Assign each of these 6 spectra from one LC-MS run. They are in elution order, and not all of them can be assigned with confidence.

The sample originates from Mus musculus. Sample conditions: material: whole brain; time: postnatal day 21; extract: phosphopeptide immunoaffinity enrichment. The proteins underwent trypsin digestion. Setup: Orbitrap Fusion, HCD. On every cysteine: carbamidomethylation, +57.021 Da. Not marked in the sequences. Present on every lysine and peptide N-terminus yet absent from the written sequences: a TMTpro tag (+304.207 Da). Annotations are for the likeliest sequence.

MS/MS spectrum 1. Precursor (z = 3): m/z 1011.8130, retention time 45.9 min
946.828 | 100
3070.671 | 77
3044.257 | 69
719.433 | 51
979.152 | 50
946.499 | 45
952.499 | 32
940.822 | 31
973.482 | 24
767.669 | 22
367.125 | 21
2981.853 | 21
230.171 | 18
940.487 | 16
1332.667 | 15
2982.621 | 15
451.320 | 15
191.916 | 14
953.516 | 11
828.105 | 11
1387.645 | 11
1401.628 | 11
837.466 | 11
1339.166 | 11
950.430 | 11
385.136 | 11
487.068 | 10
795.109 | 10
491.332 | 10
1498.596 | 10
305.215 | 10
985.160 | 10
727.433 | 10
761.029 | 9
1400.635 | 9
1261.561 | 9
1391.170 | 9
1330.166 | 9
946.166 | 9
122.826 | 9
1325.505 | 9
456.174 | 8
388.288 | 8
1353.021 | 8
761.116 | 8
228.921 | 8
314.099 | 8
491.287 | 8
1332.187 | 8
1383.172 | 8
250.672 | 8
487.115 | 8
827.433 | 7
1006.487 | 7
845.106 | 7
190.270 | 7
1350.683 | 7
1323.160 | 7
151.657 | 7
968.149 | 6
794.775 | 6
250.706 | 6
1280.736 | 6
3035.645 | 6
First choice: no confident match

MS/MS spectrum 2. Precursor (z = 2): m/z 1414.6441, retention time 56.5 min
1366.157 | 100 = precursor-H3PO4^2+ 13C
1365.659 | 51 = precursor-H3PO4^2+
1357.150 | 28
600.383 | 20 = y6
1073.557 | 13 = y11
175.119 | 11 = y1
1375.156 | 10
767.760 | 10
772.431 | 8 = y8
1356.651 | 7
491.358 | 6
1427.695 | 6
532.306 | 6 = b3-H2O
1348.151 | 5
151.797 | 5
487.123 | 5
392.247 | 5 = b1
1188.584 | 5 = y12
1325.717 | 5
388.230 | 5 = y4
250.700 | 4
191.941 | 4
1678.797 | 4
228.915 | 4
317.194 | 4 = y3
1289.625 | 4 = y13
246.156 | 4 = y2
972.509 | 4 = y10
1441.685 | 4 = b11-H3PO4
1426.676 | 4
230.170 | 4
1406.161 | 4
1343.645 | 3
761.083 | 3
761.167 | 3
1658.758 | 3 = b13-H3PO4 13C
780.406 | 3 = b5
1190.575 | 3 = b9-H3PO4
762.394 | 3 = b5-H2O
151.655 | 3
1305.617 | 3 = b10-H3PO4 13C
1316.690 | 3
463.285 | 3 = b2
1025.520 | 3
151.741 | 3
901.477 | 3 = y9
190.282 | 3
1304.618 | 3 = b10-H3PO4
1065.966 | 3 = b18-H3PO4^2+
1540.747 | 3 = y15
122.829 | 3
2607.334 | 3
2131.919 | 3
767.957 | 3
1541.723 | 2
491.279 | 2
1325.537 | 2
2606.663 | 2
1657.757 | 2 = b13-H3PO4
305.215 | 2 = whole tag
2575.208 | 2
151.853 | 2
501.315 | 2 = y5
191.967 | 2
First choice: SASTES[+79.9663]GFHNHTDTAEGDVLAAAR
Probability correct: 70%
Also possible: SAS[+79.9663]TESGFHNHTDTAEGDVLAAAR, 25%
These differ only in where the modification sits.
Taxon: Mus musculus

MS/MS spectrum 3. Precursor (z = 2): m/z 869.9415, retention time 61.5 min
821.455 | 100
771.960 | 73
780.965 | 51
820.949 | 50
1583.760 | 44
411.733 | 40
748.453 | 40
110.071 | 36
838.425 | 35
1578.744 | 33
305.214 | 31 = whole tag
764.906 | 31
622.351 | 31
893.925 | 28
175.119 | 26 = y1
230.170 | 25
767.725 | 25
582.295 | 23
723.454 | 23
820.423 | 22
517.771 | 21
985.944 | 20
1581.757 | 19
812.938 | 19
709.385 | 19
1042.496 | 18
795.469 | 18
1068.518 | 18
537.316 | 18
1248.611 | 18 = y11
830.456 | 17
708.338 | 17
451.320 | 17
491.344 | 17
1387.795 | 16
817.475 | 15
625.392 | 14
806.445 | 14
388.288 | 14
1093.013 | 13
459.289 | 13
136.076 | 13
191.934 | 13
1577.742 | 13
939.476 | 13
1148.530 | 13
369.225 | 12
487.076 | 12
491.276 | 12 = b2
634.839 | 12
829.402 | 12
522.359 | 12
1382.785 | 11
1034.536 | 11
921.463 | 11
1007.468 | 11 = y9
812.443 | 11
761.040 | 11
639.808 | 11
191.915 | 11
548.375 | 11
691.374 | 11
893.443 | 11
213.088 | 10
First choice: ADQLADESLESTR
Probability correct: 45%
Also possible: another sequence or form, 55%

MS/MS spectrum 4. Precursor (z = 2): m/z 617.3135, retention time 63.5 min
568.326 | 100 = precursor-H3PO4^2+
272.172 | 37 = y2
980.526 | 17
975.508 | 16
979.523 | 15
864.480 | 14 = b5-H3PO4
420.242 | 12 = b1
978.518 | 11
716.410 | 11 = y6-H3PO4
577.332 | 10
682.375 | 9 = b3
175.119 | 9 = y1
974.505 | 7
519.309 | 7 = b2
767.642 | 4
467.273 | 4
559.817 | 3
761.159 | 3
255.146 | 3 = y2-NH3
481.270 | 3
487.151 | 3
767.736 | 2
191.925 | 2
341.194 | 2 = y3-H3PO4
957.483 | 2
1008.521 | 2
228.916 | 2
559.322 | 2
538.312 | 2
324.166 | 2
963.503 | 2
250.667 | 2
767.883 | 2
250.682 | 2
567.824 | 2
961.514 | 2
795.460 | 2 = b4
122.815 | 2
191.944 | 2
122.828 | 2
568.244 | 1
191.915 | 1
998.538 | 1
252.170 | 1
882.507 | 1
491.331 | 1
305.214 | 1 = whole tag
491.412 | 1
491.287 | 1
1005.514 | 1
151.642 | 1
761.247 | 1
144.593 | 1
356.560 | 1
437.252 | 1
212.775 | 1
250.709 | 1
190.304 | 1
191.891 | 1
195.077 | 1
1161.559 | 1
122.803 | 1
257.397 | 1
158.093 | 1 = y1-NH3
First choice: DVYLS[+79.9663]PR
Probability correct: 85%
Also possible: another sequence or form, 15%
Modified residues: phosphorylation on S5
Molecular formula: C46[13C]7H86N11[15N]2O18P
Intensity explained: 57%
Order not shown by the fragments: none

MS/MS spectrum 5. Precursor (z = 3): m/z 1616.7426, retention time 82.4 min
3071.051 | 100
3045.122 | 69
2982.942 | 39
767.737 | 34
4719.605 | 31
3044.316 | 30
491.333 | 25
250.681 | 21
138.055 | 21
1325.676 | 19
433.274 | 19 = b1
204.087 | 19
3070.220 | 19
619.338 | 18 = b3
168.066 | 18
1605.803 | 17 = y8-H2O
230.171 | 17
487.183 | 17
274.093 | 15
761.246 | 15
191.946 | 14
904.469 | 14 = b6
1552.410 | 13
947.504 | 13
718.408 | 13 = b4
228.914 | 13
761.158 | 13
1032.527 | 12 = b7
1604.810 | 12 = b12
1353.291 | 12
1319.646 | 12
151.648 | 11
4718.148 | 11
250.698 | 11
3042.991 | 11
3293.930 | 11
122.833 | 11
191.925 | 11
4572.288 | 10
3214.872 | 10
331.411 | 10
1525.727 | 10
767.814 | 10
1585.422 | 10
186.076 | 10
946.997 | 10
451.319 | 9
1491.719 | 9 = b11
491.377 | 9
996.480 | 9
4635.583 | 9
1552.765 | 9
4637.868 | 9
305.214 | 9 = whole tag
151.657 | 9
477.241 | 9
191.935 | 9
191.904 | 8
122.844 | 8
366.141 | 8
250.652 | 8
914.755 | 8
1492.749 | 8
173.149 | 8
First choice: QADVADQQTTELPAENGETENQS[+79.9663]PASEEEKEAKS[+79.9663]D
Probability correct: 30%
Also possible: QADVADQQTTELPAENGETENQSPAS[+79.9663]EEEKEAKS[+79.9663]D, 15%; QADVADQQTTELPAENGETENQS[+79.9663]PAS[+79.9663]EEEKEAKSD, 5%; QADVADQQTTELPAENGET[+79.9663]ENQSPASEEEKEAKS[+79.9663]D, 5%; another sequence or form, 45%
These differ only in where the modification sits.

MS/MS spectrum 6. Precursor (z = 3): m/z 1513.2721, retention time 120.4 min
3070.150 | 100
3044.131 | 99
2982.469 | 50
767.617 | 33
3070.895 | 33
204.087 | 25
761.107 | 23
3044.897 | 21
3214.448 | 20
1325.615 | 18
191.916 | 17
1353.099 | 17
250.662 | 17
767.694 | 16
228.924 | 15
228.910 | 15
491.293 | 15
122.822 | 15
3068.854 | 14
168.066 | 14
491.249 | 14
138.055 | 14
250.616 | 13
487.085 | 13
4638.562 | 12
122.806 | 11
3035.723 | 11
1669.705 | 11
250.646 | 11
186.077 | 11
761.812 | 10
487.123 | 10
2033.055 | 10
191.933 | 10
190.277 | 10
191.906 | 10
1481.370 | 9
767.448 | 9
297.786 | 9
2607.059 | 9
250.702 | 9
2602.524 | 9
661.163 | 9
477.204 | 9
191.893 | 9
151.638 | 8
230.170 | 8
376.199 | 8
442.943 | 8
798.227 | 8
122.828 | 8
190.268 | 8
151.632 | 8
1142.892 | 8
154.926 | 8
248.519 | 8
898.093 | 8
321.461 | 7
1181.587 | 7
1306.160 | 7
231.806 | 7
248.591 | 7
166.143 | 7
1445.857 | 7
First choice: no peptide assigned